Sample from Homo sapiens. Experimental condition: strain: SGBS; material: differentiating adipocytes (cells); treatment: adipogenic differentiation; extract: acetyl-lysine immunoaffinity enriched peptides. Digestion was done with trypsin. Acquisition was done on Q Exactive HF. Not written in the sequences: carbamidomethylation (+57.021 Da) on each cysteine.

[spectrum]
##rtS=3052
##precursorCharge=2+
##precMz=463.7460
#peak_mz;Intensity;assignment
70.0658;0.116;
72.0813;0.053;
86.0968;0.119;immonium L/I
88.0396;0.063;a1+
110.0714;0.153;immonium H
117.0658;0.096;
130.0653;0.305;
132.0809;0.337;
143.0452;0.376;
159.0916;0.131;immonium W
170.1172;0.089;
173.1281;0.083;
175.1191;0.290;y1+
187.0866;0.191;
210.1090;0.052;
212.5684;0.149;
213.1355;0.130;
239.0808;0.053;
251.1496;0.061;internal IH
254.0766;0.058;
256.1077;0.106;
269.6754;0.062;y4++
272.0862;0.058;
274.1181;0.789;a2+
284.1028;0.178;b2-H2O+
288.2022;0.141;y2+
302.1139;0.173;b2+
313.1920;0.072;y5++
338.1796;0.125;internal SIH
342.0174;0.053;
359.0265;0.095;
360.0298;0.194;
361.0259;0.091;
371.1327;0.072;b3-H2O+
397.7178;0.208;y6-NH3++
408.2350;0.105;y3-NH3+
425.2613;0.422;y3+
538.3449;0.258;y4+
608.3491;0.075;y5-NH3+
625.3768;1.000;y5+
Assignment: DWSIHLR 99%
Formula: C42H63N13O11
Precursor mass error: +0.5 ppm
Explained intensity: 63%
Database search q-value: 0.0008
Protein match: Neutral alpha-glucosidase AB (GANAB, Q14697)
Taxon: Homo sapiens
Neutral mass: 925.477 Da
Order not fixed by the main ion series: D1-W2